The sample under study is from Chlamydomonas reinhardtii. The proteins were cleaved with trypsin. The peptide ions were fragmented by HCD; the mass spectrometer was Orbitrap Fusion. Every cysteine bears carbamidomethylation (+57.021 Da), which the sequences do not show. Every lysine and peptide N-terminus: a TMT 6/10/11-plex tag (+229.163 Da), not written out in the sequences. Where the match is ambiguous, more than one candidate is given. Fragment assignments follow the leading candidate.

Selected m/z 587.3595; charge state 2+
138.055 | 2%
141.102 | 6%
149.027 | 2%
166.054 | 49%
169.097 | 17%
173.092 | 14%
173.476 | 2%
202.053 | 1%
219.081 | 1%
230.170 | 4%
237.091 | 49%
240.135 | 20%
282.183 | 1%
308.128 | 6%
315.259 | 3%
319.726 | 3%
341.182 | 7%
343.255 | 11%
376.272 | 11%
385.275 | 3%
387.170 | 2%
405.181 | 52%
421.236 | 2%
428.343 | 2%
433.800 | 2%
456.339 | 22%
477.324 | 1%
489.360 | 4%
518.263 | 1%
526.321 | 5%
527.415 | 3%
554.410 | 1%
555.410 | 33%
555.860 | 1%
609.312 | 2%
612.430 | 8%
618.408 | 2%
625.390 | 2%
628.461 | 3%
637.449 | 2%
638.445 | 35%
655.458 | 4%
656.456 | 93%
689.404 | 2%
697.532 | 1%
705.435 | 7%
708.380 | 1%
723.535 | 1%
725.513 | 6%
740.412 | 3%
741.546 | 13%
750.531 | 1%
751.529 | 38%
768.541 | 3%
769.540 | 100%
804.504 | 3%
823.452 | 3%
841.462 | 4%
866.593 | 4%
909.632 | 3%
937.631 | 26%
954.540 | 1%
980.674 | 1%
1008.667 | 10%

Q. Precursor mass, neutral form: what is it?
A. 1172.704 Da, from (m/z − 1.00728) × 2.

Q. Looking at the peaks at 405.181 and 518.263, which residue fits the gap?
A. The separation is 113.082, consistent with leucine or isoleucine (L/I) at residue mass 113.084.

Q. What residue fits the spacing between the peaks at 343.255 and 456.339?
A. Gap 113.084: leucine or isoleucine (L/I), residue mass 113.084.

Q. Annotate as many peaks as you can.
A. 166.054 [y1 +M[Oxidation]] | 237.091 [y2 +A] | 308.128 [y3 +A] | 405.181 [y4 +P] | 518.263 [y5 +L] | 343.255 [b1 +L] | 456.339 [b2 +L] | 555.410 [b3 +V] | 656.456 [b4 +T] | 769.540 [b5 +L] | 866.593 [b6 +P] | 937.631 [b7 +A] | 1008.667 [b8 +A] | 173.092 [y2-CH4SO] | 219.081 [y2-H2O] | 341.182 [y4-CH4SO] | 387.170 [y4-H2O] | 638.445 [b4-H2O] | 751.529 [b5-H2O] | 315.259 [a1] | 428.343 [a2] | 527.415 [a3] | 628.461 [a4] | 741.546 [a5] | 909.632 [a7] | 980.674 [a8] | 141.102 [int PA-CO] | 169.097 [int PA] | 240.135 [int PAA] | 282.183 [int LPA] | 230.170 [whole tag]

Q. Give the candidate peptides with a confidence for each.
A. LLVTLPAAM[Oxidation], 0.99

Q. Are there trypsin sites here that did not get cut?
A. No missed cleavages.

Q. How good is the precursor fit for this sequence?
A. The computed m/z is 587.3594; the error is therefore +0.2 ppm.

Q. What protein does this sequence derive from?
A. Uncharacterized protein (CHLRE_09g392867v5, A0A2K3DCH9), residues 939 to 947; number of other genes with the same peptide: 1.

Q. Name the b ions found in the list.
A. b1, b2, b3, b4, b5, b6, b7 and b8.